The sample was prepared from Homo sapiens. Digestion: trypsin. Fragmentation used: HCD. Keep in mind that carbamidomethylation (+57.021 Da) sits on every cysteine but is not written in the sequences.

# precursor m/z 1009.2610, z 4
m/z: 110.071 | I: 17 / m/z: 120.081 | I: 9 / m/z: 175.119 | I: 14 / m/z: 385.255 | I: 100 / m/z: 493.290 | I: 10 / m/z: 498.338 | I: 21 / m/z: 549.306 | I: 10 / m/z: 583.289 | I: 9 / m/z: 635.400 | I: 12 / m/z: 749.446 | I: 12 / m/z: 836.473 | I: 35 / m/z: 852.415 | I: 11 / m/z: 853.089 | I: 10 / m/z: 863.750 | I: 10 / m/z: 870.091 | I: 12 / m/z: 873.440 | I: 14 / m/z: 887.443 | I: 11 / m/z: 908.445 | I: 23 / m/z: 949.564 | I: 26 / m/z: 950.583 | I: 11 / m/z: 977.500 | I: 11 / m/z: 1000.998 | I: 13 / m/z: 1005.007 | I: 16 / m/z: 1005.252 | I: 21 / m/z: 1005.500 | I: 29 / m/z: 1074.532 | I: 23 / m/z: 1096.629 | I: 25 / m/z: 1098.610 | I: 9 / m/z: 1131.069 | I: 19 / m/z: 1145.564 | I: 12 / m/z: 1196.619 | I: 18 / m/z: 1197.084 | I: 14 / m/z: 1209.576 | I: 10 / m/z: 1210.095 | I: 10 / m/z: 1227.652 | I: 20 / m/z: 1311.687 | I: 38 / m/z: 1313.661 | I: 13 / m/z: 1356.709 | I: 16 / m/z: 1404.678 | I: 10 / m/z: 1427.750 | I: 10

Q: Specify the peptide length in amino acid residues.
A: The peptide is 35 residues long.

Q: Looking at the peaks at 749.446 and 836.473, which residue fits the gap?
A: Measured gap 87.027 versus residue mass 87.032: a match to serine (S).

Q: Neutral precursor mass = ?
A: The neutral mass is 4033.015 Da, from (m/z − 1.00728) × 4.

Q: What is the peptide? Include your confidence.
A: KNLHNMVFIVDPAHETTAELMNTAEMFLSNHIPLR
P(correct): 99%

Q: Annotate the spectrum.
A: y1 (175.119), y3 (385.255), y4 (498.338), y5 (635.400), y6 (749.446), y7 (836.473), y8 (949.564), y9 (1096.629), y10 (1227.652), y11 (1356.709), y12 (1427.750), y15(2+) (887.443), y21(2+) (1209.576), y22(3+) (852.415), y23(2+) (1313.661), y24(3+) (908.445), b4 (493.290), b9(2+) (549.306), b11 (1311.687), b15(2+) (873.440), b19(2+) (1074.532), b20(2+) (1131.069), b18-H2O(2+) (1000.998), p-NH3(4+) (1005.007), imm. H (110.071), imm. F (120.081), p-NH3(4+) isotope (1005.252), p-NH3(4+) 2nd isotope (1005.500)

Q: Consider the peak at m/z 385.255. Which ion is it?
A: Identity of m/z 385.255: y3 - the last 3 residues (PLR), charge 1+.

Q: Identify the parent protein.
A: UDP-glucose:glycoprotein glucosyltransferase 1 (UGGT1, Q9NYU2), residues 494 to 528.

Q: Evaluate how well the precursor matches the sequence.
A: Referenced to the computed m/z of 1009.2576, the error is +3.4 ppm.

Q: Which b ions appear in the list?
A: b4, b9, b11, b15, b19 and b20.